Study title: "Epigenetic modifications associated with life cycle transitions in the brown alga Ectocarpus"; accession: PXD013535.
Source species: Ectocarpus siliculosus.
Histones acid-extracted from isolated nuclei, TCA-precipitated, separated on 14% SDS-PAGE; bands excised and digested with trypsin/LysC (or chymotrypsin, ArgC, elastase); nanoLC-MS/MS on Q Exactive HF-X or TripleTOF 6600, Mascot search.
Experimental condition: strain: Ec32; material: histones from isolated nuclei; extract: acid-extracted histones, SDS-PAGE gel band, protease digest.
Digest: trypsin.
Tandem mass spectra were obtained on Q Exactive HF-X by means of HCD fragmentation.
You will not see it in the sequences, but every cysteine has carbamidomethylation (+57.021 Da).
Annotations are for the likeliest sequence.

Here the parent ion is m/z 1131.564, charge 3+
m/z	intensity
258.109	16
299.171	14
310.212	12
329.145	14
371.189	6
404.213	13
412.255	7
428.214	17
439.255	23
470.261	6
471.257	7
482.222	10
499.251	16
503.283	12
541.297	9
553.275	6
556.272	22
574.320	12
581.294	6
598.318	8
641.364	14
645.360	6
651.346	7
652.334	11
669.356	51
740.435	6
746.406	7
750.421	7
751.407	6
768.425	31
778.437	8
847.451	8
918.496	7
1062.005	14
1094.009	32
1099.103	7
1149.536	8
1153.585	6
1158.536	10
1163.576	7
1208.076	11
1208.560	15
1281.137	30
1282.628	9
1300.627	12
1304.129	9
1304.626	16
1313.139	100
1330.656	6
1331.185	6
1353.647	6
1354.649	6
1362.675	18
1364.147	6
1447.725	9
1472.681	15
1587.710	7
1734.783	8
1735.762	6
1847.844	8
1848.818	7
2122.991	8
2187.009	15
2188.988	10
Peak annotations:
258.109: QE internal
299.171: b_3
310.212: LVP internal
329.145: QEA internal
404.213: y_3
428.214: b_4
439.255: PIVE internal
471.257: a_5
482.222: b_5-17
499.251: b_5
503.283: y_4
556.272: b_6
574.320: y_5
641.364: a_7
645.360: y_6
651.346: b_7-18
652.334: b_7-17
669.356: b_7
740.435: a_8
746.406: y_7
750.421: b_8-18
751.407: b_8-17
768.425: b_8
847.451: y_8
918.496: y_9
1062.005: y_20-64(2+)
1094.009: y_20(2+)
1149.536: y_21-18(2+)
1158.536: y_21(2+)
1163.576: y_11
1208.076: y_22(2+)
1281.137: y_24-64(2+)
1282.628: y_12-18
1300.627: y_12
1304.129: y_24-18(2+)
1304.626: y_24-17(2+)
1313.139: y_24(2+)
1353.647: y_25-18(2+)
1362.675: y_25(2+)
1447.725: y_27(2+)
1472.681: y_14
1587.710: y_15
1847.844: y_17
2187.009: y_20
Peptide: AVQEAGLVPIVEPEILM(+15.99)DGDHNMATTAAVQEK
How sure: secure, 99%
PTMs: oxidation on M17 | Calculated mass: 3391.6640 Da | Share of listed intensity explained: 82% | Bond coverage: 21 of 31 | Protein match: Fructose-bisphosphate aldolase (FBA1, D7FNZ9)